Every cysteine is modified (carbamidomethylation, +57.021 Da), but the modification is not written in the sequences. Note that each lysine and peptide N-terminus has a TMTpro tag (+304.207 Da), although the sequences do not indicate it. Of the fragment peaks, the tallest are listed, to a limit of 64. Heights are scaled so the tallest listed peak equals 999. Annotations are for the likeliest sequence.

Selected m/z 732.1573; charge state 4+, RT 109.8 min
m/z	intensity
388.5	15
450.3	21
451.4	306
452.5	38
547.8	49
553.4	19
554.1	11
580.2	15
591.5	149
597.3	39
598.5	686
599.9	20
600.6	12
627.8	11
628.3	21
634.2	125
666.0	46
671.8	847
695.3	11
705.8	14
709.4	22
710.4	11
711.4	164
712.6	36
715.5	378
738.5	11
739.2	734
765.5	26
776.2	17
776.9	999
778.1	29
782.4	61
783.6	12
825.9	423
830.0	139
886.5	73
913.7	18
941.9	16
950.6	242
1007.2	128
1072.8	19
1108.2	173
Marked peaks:
- y1 +K, 451.4
- y2 +F, 598.5
- y3 +I, 711.4
- y4 +A, 782.4
- b7(2+), 671.8
- b10(2+) +STE, 830.0
- b11(2+) +I, 886.5
- b12(2+) +Q, 950.6
- b13(2+) +L, 1007.2
- b15(2+) +MA, 1108.2
- a1, 709.4
- y1 isotope, 452.5
- y3 isotope, 712.6
- y4 isotope, 783.6
Rank 1: KEEDGSSSTEIQLMAIFK [high]
Mods: only the fixed ones; Molecular formula: C110[13C]21H216N24[15N]6O41S; Calculated mass: 2924.5987 Da; Precursor error: +0.5 ppm; Cleavages seen: 9 of 17; Protein: Interphotoreceptor matrix proteoglycan 1 (Impg1, Q8R1W8); Location: 295-312; Taxon: Mus musculus

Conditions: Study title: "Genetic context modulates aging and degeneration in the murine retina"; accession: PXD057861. Sample organism: Mus musculus. Sample conditions: material: retina; mixed conditions: nine mouse strains at 4, 12 and 18 months, both sexes, plus pooled carrier channel. Peptides were generated by digestion with trypsin. Fragmentation: CID; instrument: Orbitrap Eclipse. Fragment masses are of low resolution, good to about 0.5 m/z.